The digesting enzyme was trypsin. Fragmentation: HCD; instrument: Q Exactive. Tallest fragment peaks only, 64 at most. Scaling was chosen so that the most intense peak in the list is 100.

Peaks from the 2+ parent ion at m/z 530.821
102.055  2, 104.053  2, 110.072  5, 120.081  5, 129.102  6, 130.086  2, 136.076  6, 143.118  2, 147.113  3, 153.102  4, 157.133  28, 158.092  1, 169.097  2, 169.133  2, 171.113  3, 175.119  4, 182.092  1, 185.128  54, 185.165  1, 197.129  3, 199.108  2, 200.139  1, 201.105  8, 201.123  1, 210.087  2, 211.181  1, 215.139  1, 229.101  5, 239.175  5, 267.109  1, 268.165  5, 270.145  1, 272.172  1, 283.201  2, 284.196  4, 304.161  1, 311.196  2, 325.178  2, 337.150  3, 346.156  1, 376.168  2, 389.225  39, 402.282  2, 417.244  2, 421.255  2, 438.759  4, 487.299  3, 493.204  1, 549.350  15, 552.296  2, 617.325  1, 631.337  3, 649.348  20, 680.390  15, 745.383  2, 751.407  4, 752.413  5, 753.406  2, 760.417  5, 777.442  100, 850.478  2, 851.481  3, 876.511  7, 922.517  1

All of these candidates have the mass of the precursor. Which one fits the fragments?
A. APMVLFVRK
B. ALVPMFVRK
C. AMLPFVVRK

B, ALVPMFVRK. Matched b and y ions per candidate: 4 for A, 10 for B and 2 for C.

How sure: 99%
Ion assignments:
777.442  y6+
185.128  b2+
389.225  y6++
157.133  a2+
549.350  y4+
680.390  y5+
201.105  PM-CO internal
876.511  y7+
129.102  y1-H2O+
760.417  y6-NH3+
120.081  imm(F)
229.101  PM internal
438.759  y7++
284.196  b3+
631.337  PMFVR internal
197.129  VP internal
147.113  y1+
402.282  y3+
376.168  PMF internal
169.133  VP-CO internal
104.053  imm(M)
130.086  y1-NH3+
Another precursor seems to contribute: TPALVNAAVTYSKPR (3+, m/z 529.97): y1+ 175.119, b2+ 199.108, b3+ 270.145, y2+ 272.172, y4+ 487.299, y6+ 751.407, y7+ 850.478